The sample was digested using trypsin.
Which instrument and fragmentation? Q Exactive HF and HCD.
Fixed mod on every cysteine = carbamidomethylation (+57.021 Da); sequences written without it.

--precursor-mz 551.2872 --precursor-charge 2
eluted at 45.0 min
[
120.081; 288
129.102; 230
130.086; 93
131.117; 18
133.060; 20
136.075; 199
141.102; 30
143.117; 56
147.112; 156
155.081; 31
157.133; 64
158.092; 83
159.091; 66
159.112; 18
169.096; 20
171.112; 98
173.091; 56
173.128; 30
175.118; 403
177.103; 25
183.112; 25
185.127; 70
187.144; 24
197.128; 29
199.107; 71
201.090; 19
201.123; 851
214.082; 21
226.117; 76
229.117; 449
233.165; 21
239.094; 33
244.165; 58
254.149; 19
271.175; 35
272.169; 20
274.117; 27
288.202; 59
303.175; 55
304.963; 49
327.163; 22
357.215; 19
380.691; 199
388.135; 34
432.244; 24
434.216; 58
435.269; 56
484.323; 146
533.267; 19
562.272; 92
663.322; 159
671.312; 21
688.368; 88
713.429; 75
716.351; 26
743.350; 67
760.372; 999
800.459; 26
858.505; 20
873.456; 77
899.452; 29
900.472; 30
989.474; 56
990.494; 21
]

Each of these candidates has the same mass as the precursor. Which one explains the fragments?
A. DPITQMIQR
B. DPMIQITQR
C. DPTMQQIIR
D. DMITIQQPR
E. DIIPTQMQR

The answer is E. Ion types: b and y; matched: 2 for A, 2 for B, 2 for C, 2 for D and 9 for E.

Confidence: 0.99
Marked peaks: y1 at 175.12 | y2 at 303.18 | y3 at 434.22 | y4 at 562.27 | y5 at 663.32 | y6 at 760.37 | y6++ at 380.69 | y7 at 873.46 | b2 at 229.12 | y1-NH3 at 158.09 | y6-NH3 at 743.35 | a2 at 201.12 | int(PT-CO) at 171.11 | int(PT) at 199.11 | int(PTQ) at 327.16